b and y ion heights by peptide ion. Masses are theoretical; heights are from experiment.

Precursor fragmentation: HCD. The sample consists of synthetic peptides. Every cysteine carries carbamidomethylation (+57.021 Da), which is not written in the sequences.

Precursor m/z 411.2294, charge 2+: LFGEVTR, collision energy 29
'561.299': 100 = y5
'708.367': 43 = y6
'375.235': 10 = y3
'175.119': 8 = y1
'261.160': 6 = b2
'504.278': 5 = y4
'276.167': 2 = y2
'354.687': 2 = y6++

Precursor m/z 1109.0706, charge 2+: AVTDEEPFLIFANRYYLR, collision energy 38
'175.119': 100 = y1
'786.938': 62 = y12++
'171.113': 35 = b2
'915.981': 28 = y14++
'614.330': 16 = y4
'387.187': 14 = b4
'851.459': 14 = y13++
'288.203': 13 = y2
'516.230': 10 = b5
'272.160': 9 = b3
'451.266': 8 = y3
'973.494': 7 = y15++
'1102.579': 7 = y8
'664.877': 4 = y10++
'608.335': 3 = y9++
'645.273': 3 = b6
'955.511': 3 = y7
'1215.663': 3 = y9
'1572.869': 3 = y12

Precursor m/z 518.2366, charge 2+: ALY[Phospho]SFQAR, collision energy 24
'851.345': 100 = y6
'482.718': 45 = y7++
'608.315': 31 = y5
'185.128': 30 = b2
'428.158': 20 = b3
'521.283': 11 = y4
'246.156': 8 = y2
'374.215': 8 = y3
'515.190': 5 = b4
'175.119': 4 = y1
'790.317': 2 = b6
'964.429': 2 = y7
'426.176': 1 = y6++
'662.259': 1 = b5
'861.354': 1 = b7

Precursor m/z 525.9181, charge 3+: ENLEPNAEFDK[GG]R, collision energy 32
'679.352': 100 = y4
'545.767': 95 = y8++
'417.257': 79 = y2
'808.395': 48 = y5
'879.432': 48 = y6
'532.284': 39 = y3
'993.475': 29 = y7
'244.093': 21 = b2
'1090.528': 13 = y8
'175.119': 11 = y1
'357.177': 11 = b3
'486.219': 11 = b4
'340.180': 8 = y4++
'697.315': 6 = b6
'497.241': 5 = y7++
'768.352': 5 = b7
'440.220': 4 = y6++
'583.272': 3 = b5
'209.132': 2 = y2++
'404.701': 1 = y5++
'610.289': 1 = y9++
'1219.570': 1 = y9

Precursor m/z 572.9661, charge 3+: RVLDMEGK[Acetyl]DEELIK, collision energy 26
'746.393': 100 = y6
'484.288': 61 = b4
'615.328': 61 = b5
'973.520': 49 = y8
'744.371': 36 = b6
'147.113': 29 = y1
'631.366': 18 = y5
'487.264': 17 = y8++
'458.753': 16 = y7++
'916.499': 15 = y7
'260.197': 14 = y2
'801.392': 13 = b7
'672.809': 11 = b11++
'369.261': 9 = b3
'502.324': 8 = y4
'373.281': 7 = y3
'1344.610': 7 = b11
'971.498': 6 = b8
'1102.563': 6 = y9
'729.351': 5 = b12++
'1457.694': 5 = b12
'256.177': 2 = b2
'608.287': 2 = b10++
'1086.525': 2 = b9

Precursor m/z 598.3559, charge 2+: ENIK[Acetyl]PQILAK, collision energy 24
'669.429': 100 = y6
'839.535': 18 = y7
'476.813': 13 = y8++
'244.093': 10 = b2
'420.271': 7 = y7++
'952.619': 7 = y8
'527.282': 6 = b4
'331.234': 5 = y3
'357.177': 5 = b3
'218.150': 4 = y2
'147.113': 2 = y1
'444.318': 2 = y4
'533.835': 2 = y9++
'572.377': 1 = y5

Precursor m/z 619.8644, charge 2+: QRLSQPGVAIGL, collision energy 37
'937.521': 100 = b9
'767.416': 82 = b7
'613.342': 80 = b5
'384.212': 51 = b7++
'866.484': 42 = b8
'433.746': 30 = b8++
'189.123': 27 = y2
'132.102': 13 = y1
'469.264': 10 = b9++
'302.207': 9 = y3
'355.701': 9 = b6++
'485.283': 8 = b4
'626.387': 6 = y7
'1050.605': 6 = b10
'1107.627': 6 = b11
'285.167': 5 = b2
'398.251': 3 = b3
'373.245': 1 = y4

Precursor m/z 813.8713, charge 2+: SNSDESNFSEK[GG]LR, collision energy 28
'1094.559': 100 = y8
'746.416': 94 = y5
'893.484': 61 = y6
'1007.527': 56 = y7
'202.082': 42 = b2
'713.334': 35 = y11++
'1223.601': 35 = y9
'175.119': 27 = y1
'659.383': 27 = y4
'530.341': 25 = y3
'288.203': 24 = y2
'1338.628': 24 = y10
'1425.661': 23 = y11
'404.141': 20 = b4
'533.184': 18 = b5
'289.114': 13 = b3
'881.327': 11 = b8
'770.355': 7 = y12++
'669.818': 6 = y10++
'620.216': 5 = b6
'1452.624': 5 = b12
'547.783': 4 = y8++
'612.304': 4 = y9++
'734.259': 4 = b7
'968.359': 2 = b9

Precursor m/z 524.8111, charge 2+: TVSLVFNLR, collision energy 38
'848.499': 100 = y7
'648.383': 30 = y5
'201.123': 28 = b2
'549.314': 25 = y4
'761.467': 12 = y6
'175.119': 10 = y1
'288.155': 6 = b3
'402.246': 5 = y3
'288.203': 2 = y2
'947.567': 1 = y8

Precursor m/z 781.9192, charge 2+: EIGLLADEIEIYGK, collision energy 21
'1037.515': 100 = y9
'1150.599': 72 = y10
'966.478': 49 = y8
'413.239': 46 = b4
'367.198': 33 = y3
'526.324': 29 = b5
'1320.705': 29 = y12
'204.134': 26 = y2
'243.134': 24 = b2
'300.155': 24 = b3
'609.324': 15 = y5
'660.856': 13 = y12++
'480.282': 12 = y4
'597.361': 12 = b6
'722.408': 11 = y6
'851.451': 10 = y7
'575.803': 9 = y10++
'1196.641': 6 = b11
'841.430': 5 = b8
'954.514': 5 = b9
'1083.557': 5 = b10
'712.388': 4 = b7
'1263.683': 4 = y11
'1359.704': 4 = b12
'632.345': 3 = y11++
'717.398': 3 = y13++
'147.113': 2 = y1

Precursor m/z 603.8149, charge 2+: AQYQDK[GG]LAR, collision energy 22
'1007.527': 100 = y7
'200.103': 68 = b2
'504.267': 61 = y7++
'844.464': 35 = y6
'716.405': 29 = y5
'246.156': 16 = y2
'363.166': 14 = b3
'175.119': 13 = y1
'601.378': 12 = y4
'568.296': 10 = y8++
'1032.511': 10 = b8
'359.240': 9 = y3
'961.474': 9 = b7
'606.252': 5 = b5
'848.390': 5 = b6
'491.225': 4 = b4

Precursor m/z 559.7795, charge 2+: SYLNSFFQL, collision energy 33
'251.103': 100 = b2
'132.102': 89 = y1
'260.160': 38 = y2
'565.262': 36 = b5
'712.330': 23 = b6
'364.187': 22 = b3
'478.230': 19 = b4
'407.229': 13 = y3

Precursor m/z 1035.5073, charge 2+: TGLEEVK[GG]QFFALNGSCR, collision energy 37
'1071.504': 100 = y9
'1199.563': 93 = y10
'1441.700': 82 = y11
'777.367': 60 = y7
'924.436': 60 = y8
'706.330': 31 = y6
'593.246': 29 = y5
'479.203': 27 = y4
'530.246': 27 = b5
'272.160': 21 = b3
'1540.769': 18 = y12
'401.203': 17 = b4
'175.119': 15 = y1
'1669.812': 13 = y13
'159.076': 12 = b2
'335.150': 12 = y2
'871.452': 6 = b7
'629.314': 5 = b6

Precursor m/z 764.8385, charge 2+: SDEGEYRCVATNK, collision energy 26
'663.809': 100 = y11++
'599.288': 24 = y10++
'1167.474': 23 = b10
'261.156': 21 = y2
'1268.521': 21 = b11
'362.203': 18 = y3
'1096.436': 17 = b9
'433.241': 15 = y4
'147.113': 12 = y1
'1382.564': 11 = b12
'1011.504': 8 = y8
'506.256': 6 = y8++
'203.066': 5 = b2
'332.109': 4 = b3
'518.173': 4 = b5
'584.240': 4 = b10++
'634.764': 4 = b11++
'721.322': 4 = y12++
'837.337': 4 = b7
'691.786': 3 = b12++
'848.441': 3 = y7
'997.368': 3 = b8
'548.722': 2 = b9++
'1197.568': 2 = y10
'532.309': 1 = y5